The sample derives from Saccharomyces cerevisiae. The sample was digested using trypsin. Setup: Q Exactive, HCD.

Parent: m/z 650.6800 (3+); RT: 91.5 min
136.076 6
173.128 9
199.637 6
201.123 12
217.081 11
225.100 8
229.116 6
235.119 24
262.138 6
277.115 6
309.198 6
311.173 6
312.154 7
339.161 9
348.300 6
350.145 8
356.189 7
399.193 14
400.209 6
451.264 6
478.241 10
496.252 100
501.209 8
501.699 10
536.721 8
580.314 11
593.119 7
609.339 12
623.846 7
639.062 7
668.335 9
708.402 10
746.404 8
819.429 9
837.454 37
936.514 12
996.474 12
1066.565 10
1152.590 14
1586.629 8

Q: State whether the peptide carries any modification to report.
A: Negative.

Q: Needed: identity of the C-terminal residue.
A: Lysine [K].

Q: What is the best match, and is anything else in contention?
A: QNLIESISEVEVLPHDK, 90%

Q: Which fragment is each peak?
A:
ion	m/z
int(SI-CO)	173.128
int(SI)	201.123
int(ES)	217.081
b2-H2O	225.100
int(PH)	235.119
y2	262.138
b3-NH3	339.161
int(PHD)	350.145
b3	356.189
y3	399.193
b4-H2O	451.264
y4-H2O	478.241
y4	496.252
b5-H2O	580.314
y5	609.339
b6-NH3	668.335
y6	708.402
y7-H2O	819.429
y7	837.454
y8	936.514
y10	1152.590

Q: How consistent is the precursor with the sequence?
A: The theoretical value, m/z 650.6775, yields a relative error of +3.9 ppm.

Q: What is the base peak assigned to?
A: Ion: y4. m/z: 496.252. Corresponds to the last 4 residues (PHDK), charge 1+.

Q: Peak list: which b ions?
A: b3.